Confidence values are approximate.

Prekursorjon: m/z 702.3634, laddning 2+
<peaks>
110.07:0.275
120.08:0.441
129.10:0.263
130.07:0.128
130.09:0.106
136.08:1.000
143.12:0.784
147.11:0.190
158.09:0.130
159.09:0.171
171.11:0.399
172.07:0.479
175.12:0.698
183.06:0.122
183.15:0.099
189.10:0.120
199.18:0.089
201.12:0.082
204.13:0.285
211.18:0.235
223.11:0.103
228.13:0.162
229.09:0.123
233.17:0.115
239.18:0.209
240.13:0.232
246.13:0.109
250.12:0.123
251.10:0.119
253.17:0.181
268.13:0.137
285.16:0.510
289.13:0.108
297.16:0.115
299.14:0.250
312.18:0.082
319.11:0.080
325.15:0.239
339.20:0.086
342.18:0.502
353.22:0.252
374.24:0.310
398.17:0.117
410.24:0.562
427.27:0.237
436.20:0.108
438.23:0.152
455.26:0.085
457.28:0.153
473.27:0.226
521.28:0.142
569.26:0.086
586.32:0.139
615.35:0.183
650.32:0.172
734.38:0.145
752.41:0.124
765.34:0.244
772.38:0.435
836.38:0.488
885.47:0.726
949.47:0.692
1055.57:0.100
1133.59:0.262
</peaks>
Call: GINGILADEM[Oxidation]GLGK (low, 55%); alternatively GLNGILADEM[Oxidation]GLGK (low, 45%)
I/L variants: identical fragment masses.
Measured neutral mass: 1402.712 Da
Peaks accounted for (best match):
129.10: y1-H2O
130.09: y1-NH3
143.12: a2
147.11: y1
171.11: b2
204.13: y2
228.13: int GLG
268.13: b3-NH3
285.16: b3
325.15: b4-NH3
342.18: b4
374.24: y4
427.27: a5
438.23: b5-NH3
455.26: b5
457.28: y5-CH4SO
521.28: y5
586.32: y6-CH4SO
650.32: y6
765.34: y7
772.38: y8-CH4SO
836.38: y8
885.47: y9-CH4SO
949.47: y9
1055.57: y11-CH4SO

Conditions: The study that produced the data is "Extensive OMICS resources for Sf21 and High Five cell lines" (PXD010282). Species listed for the study: Spodoptera frugiperda and Trichoplusia ni. Sample conditions: strain: Sf21; material: cells; extract: tryptic peptides, high pH reversed-phase prefractionated; method: MaxQuant Andromeda peak list, HCD FTMS. Enzymatic digestion was performed using trypsin. Processing: isotope clusters collapsed and converted to charge 1; other peaks left as measured.